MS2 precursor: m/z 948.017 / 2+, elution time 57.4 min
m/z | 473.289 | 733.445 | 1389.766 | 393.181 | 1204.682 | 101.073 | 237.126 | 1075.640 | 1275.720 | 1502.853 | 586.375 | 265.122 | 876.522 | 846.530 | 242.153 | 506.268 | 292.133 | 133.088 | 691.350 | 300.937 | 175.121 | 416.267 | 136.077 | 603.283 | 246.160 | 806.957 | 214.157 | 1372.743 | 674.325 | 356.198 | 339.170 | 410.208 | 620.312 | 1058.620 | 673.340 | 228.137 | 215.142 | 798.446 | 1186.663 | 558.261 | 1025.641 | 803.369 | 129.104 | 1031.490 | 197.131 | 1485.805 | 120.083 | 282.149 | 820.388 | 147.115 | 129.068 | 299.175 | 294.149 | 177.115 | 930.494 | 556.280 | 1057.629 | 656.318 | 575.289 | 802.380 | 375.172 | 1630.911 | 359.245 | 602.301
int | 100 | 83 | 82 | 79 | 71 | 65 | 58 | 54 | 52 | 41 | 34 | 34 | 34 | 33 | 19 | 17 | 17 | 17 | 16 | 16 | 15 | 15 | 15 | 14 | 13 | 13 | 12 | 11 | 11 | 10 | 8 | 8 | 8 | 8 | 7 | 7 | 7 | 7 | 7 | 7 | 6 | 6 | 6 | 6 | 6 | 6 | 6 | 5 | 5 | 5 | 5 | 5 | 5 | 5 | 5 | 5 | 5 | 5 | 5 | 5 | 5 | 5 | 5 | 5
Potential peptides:
1. TYQLNAEQTIFIGGLAR (very strong, 99%)
PTMs: none; Formula: C85H135N23O26; Calculated monoisotopic mass: 1893.9949 Da; Share of listed intensity explained: 87%; Measured neutral mass: 1894.019 Da; Order not fixed by the main ion series: T1-Y2, Q8-T9
Assigned peaks: 101.07 imm Q; 120.08 imm F; 136.08 imm Y; 175.12 y1; 197.13 int TI-H2O; 214.16 int QL-CO; 215.14 int TI; 228.14 int LN; 237.13 a2; 242.15 int QL; 246.16 y2; 265.12 b2; 292.13 int YQ; 299.18 int LNA; 356.20 int QLN; 359.25 y3; 375.17 b3-H2O; 393.18 b3; 416.27 y4; 473.29 y5; 506.27 b4; 586.38 y6; 602.30 b5-H2O; 603.28 b5-NH3; 620.31 b5; 673.34 b6-H2O; 674.33 b6-NH3; 691.35 b6; 733.45 y7; 802.38 b7-H2O; 803.37 b7-NH3; 806.96 y15-H2O++; 820.39 b7; 846.53 y8; 1031.49 b9-H2O; 1057.63 y10-H2O; 1058.62 y10-NH3; 1075.64 y10; 1186.66 y11-H2O; 1204.68 y11; 1275.72 y12; 1372.74 y13-NH3; 1389.77 y13; 1502.85 y14; 1630.91 y15

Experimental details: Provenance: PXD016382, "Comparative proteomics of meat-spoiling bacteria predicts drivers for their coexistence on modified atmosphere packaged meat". The peptides result from digestion with trypsin. Fragmentation: HCD; instrument: Q Exactive HF-X.